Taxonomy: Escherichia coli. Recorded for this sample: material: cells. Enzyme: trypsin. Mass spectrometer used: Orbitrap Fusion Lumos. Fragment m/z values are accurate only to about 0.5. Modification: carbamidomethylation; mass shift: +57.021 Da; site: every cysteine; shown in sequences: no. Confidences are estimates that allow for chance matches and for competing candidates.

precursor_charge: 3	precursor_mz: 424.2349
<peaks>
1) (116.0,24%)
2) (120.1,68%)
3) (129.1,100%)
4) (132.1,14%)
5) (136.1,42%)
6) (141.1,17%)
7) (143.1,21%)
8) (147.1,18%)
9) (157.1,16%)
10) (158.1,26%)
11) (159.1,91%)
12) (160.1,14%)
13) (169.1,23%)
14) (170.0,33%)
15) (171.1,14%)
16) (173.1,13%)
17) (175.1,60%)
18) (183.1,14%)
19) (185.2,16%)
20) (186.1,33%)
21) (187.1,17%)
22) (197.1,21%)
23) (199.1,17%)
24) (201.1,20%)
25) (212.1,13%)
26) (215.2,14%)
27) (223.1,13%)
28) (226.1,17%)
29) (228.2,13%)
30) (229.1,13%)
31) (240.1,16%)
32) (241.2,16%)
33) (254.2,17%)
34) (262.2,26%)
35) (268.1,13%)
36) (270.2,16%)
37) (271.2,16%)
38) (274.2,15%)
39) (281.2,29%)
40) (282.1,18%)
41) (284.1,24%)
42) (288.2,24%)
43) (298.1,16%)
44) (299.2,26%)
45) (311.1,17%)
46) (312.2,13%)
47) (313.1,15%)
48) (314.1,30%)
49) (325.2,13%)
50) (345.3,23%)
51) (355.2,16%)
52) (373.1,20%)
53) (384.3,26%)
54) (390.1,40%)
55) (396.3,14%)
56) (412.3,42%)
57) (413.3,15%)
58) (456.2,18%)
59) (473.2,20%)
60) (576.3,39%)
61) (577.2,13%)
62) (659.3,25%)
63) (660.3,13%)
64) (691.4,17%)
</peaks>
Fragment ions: y1-H2O (157.1), y1-NH3 or a2 (158.1), imm. W (159.1), b2-NH3 (169.1), y1 (175.1), b2 (186.1), y2 (262.2), a3 (271.2), b3-H2O (281.2), b3 (299.2), y3 (390.1), b4 (412.3), b4+i (413.3), y4 (576.3), y4+i (577.2), y5 (691.4)
Proposed peptide: GKLIPADWQSR
Match confidence: 99%
Alternative assignments: nothing close
Mods: none; Calculated monoisotopic mass: 1269.6830 Da; Error: -0.1 ppm; Intensity explained: 34%; Bonds covered: 8 of 10; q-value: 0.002; From protein: Thiosulfate-binding protein (cysP, P16700); Neutral mass: 1269.683 Da; Stretches of unproven order: G1-K2, P5-A6